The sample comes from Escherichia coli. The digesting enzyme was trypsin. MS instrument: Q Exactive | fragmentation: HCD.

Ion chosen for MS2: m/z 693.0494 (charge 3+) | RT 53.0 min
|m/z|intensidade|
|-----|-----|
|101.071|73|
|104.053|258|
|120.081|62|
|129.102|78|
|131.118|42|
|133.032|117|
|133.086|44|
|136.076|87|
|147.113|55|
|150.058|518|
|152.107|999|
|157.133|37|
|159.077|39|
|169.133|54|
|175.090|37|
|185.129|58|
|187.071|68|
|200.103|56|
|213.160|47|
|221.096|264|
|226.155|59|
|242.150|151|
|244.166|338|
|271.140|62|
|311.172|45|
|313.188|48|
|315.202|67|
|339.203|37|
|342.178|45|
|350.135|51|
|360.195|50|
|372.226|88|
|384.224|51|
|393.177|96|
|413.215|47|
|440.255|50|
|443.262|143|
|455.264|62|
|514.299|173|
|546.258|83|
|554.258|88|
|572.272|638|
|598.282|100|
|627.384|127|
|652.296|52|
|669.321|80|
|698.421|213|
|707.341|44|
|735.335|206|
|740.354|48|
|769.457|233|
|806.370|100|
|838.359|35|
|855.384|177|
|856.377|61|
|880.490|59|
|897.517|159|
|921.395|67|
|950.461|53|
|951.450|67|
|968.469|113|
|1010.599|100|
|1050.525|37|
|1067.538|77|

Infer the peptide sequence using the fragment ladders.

The precursor m/z of 693.0494 at charge 3+ translates to a neutral mass of 2076.126 Da.

y ladder (C-terminus first), start = water + proton (19.018):
y1 147.113: +128.095 = K
y2 244.166: +97.053 = P
y3 315.202: +71.036 = A
y4 372.226: +57.024 = G
y5 443.262: +71.036 = A
y6 514.299: +71.037 = A
y7 627.384: +113.085 = L/I
y8 698.421: +71.037 = A
y9 769.457: +71.036 = A
y10 897.517: +128.060 = Q
y11 1010.599: +113.082 = L/I
Between the last y ion and the whole peptide (MH+): 1066.53 = an unassigned stretch

The b-ion series, read from the N-terminus, with a start of 1.007 (one proton):
b(n) 187.071: +186.064 = a gap (could be W, or A + D, or E + G, in either order)
b(n) 598.282: +411.211 = an unassigned stretch
b(n) 669.321: +71.039 = A
b(n) 740.354: +71.033 = A
b(n) 855.384: +115.030 = D
b(n) 968.469: +113.085 = L/I
b(n) 1067.538: +99.069 = V

The steps fix {186.064}{411.211}AADLVLQAALAAGAPK, where a mass stands for residues that they leave open. Each L may be isoleucine.

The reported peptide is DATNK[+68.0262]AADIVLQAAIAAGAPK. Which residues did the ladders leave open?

Gap 186.064 -> DA (186.064)
Gap 411.211 -> TNK[+68.0262] (411.212)
Whole peptide: calculated 2076.122 Da, measured 2076.126.

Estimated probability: 99%
Peak assignments: [(101.071, "imm. Q"), (129.102, "y1-H2O"), (147.113, "y1"), (159.077, "a2"), (187.071, "b2"), (200.103, "int. AAG"), (226.155, "y2-H2O"), (244.166, "y2"), (271.140, "int. QAA"), (313.188, "int. LQA"), (315.202, "y3"), (339.203, "int. K[+68.0262]AA"), (372.226, "y4"), (384.224, "int. LQAA"), (443.262, "y5"), (514.299, "y6"), (598.282, "b5"), (627.384, "y7"), (652.296, "b6-NH3"), (669.321, "b6"), (698.421, "y8"), (740.354, "b7"), (769.457, "y9"), (838.359, "b8-NH3"), (855.384, "b8"), (880.490, "y10-NH3"), (897.517, "y10"), (950.461, "b9-H2O"), (951.450, "b9-NH3"), (968.469, "b9"), (1010.599, "y11"), (1067.538, "b10")]